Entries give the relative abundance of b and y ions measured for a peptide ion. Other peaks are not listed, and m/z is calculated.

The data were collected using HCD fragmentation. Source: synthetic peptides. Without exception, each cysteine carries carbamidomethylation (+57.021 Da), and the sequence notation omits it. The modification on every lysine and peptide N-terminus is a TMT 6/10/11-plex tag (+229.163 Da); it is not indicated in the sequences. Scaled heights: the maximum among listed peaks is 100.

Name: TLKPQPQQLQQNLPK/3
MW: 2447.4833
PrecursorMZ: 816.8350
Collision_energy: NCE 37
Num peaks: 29
237.168 2 y(2)(2+)
331.218 8 b(1)
376.276 14 y(1)
401.284 16 b(3)(2+)
444.302 7 b(2)
449.810 2 b(4)(2+)
473.328 100 y(2)
513.839 36 b(5)(2+)
562.366 3 b(6)(2+)
586.413 11 y(3)
626.395 28 b(7)(2+)
690.424 38 b(8)(2+)
700.456 12 y(4)
711.917 1 y(10)(2+)
746.966 13 b(9)(2+)
801.560 22 b(3)
810.995 10 b(10)(2+)
828.514 9 y(5)
875.025 4 b(11)(2+)
932.046 5 b(12)(2+)
956.573 6 y(6)
988.588 2 b(13)(2+)
1026.671 12 b(5)
1069.657 4 y(7)
1197.715 2 y(8)
1251.782 2 b(7)
1379.841 2 b(8)
1422.827 2 y(10)
1492.925 1 b(9)

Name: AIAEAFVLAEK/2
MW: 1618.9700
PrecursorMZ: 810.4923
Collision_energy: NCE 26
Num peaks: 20
301.207 38 b(1)
376.276 86 y(1)
414.291 67 b(2)
485.328 32 b(3)
505.318 41 y(2)
576.355 62 y(3)
614.371 64 b(4)
685.408 49 b(5)
689.440 68 y(4)
788.508 100 y(5)
832.477 47 b(6)
931.545 70 b(7)
935.576 37 y(6)
1006.613 38 y(7)
1044.629 44 b(8)
1115.666 25 b(9)
1135.656 32 y(8)
1206.693 54 y(9)
1244.709 22 b(10)
1319.777 28 y(10)

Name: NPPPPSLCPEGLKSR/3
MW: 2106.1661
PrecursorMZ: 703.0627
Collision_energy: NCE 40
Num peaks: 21
175.119 31 y(1)
344.213 100 b(1)
395.261 10 y(5)(2+)
441.266 26 b(2)
508.309 12 y(7)(2+)
538.319 5 b(3)
588.324 12 y(8)(2+)
688.382 9 y(10)(2+)
736.908 40 y(11)(2+)
785.435 58 y(12)(2+)
789.514 12 y(5)
819.456 11 b(6)
833.961 20 y(13)(2+)
882.487 12 y(14)(2+)
1015.610 28 y(7)
1175.640 17 y(8)
1288.724 6 y(9)
1375.756 7 y(10)
1472.809 18 y(11)
1569.862 15 y(12)
1666.915 5 y(13)

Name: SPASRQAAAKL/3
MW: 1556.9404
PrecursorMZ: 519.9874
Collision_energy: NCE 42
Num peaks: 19
132.102 7 y(1)
317.202 100 b(1)
364.716 73 b(5)(2+)
428.746 12 b(6)(2+)
464.264 8 b(7)(2+)
485.292 95 b(3)
489.360 55 y(2)
493.819 5 y(7)(2+)
499.783 10 b(8)(2+)
535.301 7 b(9)(2+)
537.335 10 y(8)(2+)
560.397 82 y(3)
572.324 48 b(4)
621.380 91 y(10)(2+)
631.434 78 y(4)
728.425 14 b(5)
830.530 35 y(6)
998.558 5 b(8)
1069.595 11 b(9)

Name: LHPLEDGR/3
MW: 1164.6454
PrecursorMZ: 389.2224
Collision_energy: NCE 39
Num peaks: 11
175.119 23 y(1)
232.140 90 y(2)
240.660 8 b(2)(2+)
289.187 2 b(3)(2+)
343.254 100 b(1)
343.677 5 y(6)(2+)
347.167 18 y(3)
476.210 36 y(4)
480.313 55 b(2)
589.294 45 y(5)
686.347 12 y(6)

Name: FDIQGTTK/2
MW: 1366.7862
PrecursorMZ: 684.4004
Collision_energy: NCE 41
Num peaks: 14
376.276 19 y(1)
377.239 15 b(1)
477.323 14 y(2)
492.266 100 b(2)
578.371 8 y(3)
605.350 18 b(3)
635.393 24 y(4)
733.408 16 b(4)
763.451 11 y(5)
790.430 8 b(5)
876.535 11 y(6)
891.477 5 b(6)
991.562 6 y(7)
992.525 3 b(7)

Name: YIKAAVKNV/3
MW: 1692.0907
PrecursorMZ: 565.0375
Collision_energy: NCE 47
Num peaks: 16
118.086 1 y(1)
393.234 100 b(1)
432.291 21 b(3)(2+)
467.810 30 b(4)(2+)
503.328 42 b(5)(2+)
506.318 35 b(2)
552.863 14 b(6)(2+)
589.387 31 y(3)
594.397 3 y(7)(2+)
650.939 5 y(8)(2+)
688.456 15 y(4)
759.493 13 y(5)
830.530 13 y(6)
863.576 8 b(3)
934.613 8 b(4)
1005.650 7 b(5)

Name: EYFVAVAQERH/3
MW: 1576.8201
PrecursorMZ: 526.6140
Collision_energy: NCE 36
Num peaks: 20
156.077 10 y(1)
285.143 2 y(4)(2+)
312.178 7 y(2)
320.662 11 y(5)(2+)
359.213 12 b(1)
370.196 4 y(6)(2+)
405.714 2 y(7)(2+)
441.220 10 y(3)
522.276 52 b(2)
569.279 24 y(4)
640.316 66 y(5)
669.345 100 b(3)
711.883 2 b(10)(2+)
739.385 28 y(6)
768.413 56 b(4)
810.422 28 y(7)
839.450 48 b(5)
909.490 3 y(8)
938.518 3 b(6)
1009.556 1 b(7)

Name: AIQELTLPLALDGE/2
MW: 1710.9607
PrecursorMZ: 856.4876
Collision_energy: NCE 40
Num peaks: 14
148.060 12 y(1)
205.082 13 y(2)
301.207 28 b(1)
320.109 10 y(3)
414.291 39 b(2)
433.193 3 y(4)
504.230 2 y(5)
542.350 43 b(3)
671.393 100 b(4)
714.367 5 y(7)
784.477 58 b(5)
885.524 70 b(6)
998.608 23 b(7)
1208.745 1 b(9)

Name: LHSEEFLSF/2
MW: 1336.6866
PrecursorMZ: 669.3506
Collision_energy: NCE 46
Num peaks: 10
166.086 48 y(1)
253.118 21 y(2)
343.254 90 b(1)
348.698 49 b(4)(2+)
413.219 34 b(5)(2+)
480.313 100 b(2)
567.345 43 b(3)
696.388 75 b(4)
825.430 67 b(5)
972.499 5 b(6)